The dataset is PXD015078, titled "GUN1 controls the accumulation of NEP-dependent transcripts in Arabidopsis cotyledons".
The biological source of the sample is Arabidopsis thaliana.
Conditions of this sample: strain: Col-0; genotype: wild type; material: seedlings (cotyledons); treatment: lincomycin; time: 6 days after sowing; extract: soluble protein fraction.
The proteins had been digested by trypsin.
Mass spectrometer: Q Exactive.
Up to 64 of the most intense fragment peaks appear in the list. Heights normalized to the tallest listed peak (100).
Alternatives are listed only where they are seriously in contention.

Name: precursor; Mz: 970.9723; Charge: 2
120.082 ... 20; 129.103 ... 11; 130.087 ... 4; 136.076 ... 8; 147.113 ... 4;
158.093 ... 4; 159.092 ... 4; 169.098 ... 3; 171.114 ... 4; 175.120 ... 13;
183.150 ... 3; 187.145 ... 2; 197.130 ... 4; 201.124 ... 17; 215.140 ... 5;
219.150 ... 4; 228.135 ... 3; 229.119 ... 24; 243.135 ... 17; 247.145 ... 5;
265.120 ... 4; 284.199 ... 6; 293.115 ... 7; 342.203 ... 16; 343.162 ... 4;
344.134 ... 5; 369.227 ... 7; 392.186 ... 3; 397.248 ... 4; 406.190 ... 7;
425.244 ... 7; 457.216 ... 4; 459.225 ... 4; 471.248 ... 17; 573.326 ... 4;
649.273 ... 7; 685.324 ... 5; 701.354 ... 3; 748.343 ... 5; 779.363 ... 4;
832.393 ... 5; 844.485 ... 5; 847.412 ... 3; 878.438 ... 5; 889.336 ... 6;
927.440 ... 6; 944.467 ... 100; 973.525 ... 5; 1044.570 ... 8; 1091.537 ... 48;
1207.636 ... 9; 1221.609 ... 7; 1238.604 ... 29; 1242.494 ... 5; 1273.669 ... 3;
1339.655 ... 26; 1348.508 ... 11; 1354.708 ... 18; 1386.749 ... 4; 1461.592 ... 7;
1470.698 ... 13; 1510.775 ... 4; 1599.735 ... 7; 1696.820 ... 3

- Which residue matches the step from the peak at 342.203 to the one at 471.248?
  With a residue mass of 129.043, glutamate (E) matches the gap of 129.045.

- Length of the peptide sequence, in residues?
  Length: 16 residues.

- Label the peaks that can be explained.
  175.120 is y1 +R, 406.190 is y3 +AC[Carbamidomethyl], 649.273 is y5 +NE, 748.343 is y6 +V, 847.412 is y7 +V, 944.467 is y8 +P, 1091.537 is y9 +F, 1238.604 is y10 +F, 1339.655 is y11 +T, 1470.698 is y12 +M, 1599.735 is y13 +E, 229.119 is b2 +DI, 342.203 is b3 +I, 471.248 is b4 +E, 158.093 is y1-NH3, 927.440 is y8-NH3, 685.324 is b6-H2O, 832.393 is b7-H2O, 201.124 is a2, 197.130 is internal-PV, 215.140 is internal-IE-CO, 243.135 is internal-IE, 343.162 is internal-VNE, 120.082 is imm. F

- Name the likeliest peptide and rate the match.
  DIIEMTFFPVVNEAC[Carbamidomethyl]R
Certainty: 99%

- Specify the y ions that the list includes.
  y1, y3, y5, y6, y7, y8, y9, y10, y11, y12 and y13.

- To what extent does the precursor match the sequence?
  The error is +6.6 ppm relative to the theoretical m/z of 970.9659.

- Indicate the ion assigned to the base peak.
  At m/z 944.467 the ion is y8, which denotes the last 8 residues (PVVNEACR), charge 1+.